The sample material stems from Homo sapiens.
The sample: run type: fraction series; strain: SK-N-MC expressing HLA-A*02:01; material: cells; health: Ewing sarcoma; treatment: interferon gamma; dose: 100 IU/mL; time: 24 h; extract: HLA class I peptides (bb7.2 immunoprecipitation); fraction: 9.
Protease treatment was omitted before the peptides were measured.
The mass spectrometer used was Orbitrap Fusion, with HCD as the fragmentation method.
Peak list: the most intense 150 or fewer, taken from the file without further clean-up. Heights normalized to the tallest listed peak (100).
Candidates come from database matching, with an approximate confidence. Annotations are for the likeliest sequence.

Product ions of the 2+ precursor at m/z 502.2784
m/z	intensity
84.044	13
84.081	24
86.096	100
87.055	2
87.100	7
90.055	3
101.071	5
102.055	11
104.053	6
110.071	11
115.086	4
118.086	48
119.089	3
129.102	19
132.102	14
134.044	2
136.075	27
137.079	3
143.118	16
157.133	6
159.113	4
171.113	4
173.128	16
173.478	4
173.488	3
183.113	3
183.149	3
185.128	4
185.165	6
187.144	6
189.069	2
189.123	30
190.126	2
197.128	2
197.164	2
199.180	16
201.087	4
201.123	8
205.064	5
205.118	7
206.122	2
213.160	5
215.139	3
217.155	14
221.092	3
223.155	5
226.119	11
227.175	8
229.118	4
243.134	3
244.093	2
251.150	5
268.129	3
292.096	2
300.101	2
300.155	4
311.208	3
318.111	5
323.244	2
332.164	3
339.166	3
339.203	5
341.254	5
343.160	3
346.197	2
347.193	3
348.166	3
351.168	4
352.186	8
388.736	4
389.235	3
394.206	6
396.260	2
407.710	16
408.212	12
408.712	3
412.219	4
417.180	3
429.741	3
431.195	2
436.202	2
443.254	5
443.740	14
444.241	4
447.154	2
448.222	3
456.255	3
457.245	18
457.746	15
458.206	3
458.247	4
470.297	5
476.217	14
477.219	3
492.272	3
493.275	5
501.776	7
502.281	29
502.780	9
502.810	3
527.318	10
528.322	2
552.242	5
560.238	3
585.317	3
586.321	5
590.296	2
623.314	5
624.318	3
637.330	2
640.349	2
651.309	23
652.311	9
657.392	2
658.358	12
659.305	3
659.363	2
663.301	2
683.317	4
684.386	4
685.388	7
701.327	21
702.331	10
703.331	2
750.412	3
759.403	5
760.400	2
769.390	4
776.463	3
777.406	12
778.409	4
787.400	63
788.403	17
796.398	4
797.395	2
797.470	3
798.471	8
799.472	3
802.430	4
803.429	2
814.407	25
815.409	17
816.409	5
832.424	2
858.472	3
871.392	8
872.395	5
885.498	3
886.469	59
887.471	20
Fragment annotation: y1 at 118.086, y2 at 217.155, y3 at 346.197, y6 at 663.301, b3 at 341.254, b4 at 470.297, b5 at 527.318, b6 at 658.358, b7 at 787.400, b7^2 at 394.206, b8 at 886.469, b8^2 at 443.740, b3-H2O at 323.244, b6-H2O at 640.349, b7-H2O at 769.390, a7 at 759.403, a8 at 858.472, parent-H2O^2 at 493.275, parent^2 at 502.281, internal EGM-H2O at 300.101, internal LEG at 300.155, internal EGM at 318.111, internal GMEV at 417.180, internal LEGM at 431.195, internal EGME at 447.154, immonium E-H2O at 84.044, immonium K-NH3 at 84.081, immonium L/I at 86.096, immonium E at 102.055, immonium M at 104.053, immonium L/I iso1 at 87.100, y1 iso1 at 119.089, b8^2 iso1 at 444.241, parent^2 iso1 at 502.780, b5 iso1 at 528.322, b6 iso1 at 659.363, a7 iso1 at 760.400, b7 iso1 at 788.403, b8 iso1 at 887.471
Sequence: KVLEGMEVV
Estimated probability: 99%
Formula: C44H78N10O14S
Theoretical neutral mass: 1002.5420 Da
Precursor error: +0.3 ppm
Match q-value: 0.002
Residues the ladder does not order: K1-L3